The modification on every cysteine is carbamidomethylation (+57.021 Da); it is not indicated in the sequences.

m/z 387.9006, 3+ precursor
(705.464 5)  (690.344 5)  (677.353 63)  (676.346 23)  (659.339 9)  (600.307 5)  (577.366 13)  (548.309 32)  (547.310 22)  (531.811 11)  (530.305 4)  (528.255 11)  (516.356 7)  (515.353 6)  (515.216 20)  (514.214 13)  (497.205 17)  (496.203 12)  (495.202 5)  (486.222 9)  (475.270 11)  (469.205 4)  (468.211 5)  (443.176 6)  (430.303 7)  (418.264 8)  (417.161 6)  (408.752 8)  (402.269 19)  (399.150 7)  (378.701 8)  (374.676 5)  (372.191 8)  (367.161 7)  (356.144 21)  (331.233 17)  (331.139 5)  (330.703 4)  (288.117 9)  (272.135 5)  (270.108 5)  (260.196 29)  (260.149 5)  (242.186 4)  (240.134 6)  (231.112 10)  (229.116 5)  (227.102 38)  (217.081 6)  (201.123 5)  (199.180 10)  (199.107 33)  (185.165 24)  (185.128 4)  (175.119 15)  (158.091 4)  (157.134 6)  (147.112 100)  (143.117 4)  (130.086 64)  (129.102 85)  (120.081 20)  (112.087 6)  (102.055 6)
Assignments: y(1) = 147.112 | y(2) = 260.196 | y(4) = 430.303 | y(5) = 577.366 | y(6) = 705.464 | y(8) 2+ = 475.270 | y(9) 2+ = 531.811 | y(1)-H2O = 129.102 | y(1)-NH3 = 130.086 | y(2)-H2O = 242.186 | y(7)-H2O 2+ = 408.752 | a(2) = 185.165 | imm. E = 102.055 | imm. F = 120.081
Best hit: VLDEKFGIIK
Assignment confidence: 0.99
Modifications: none; Molecular formula: C55H92N12O15; Calculated mass: 1160.6805 Da; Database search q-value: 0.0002; Species: Marchantia polymorpha; Observed mass: 1160.680 Da; Residues whose order the peaks leave open: D3-E4, G7-I8

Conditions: This sample is of Marchantia polymorpha origin. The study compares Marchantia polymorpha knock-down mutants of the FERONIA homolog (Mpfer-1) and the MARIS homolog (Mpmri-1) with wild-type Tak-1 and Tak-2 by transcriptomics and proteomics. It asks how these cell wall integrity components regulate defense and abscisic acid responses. Digestion protease: trypsin. The fragmentation method was HCD, and the measurements were made on Q Exactive Plus.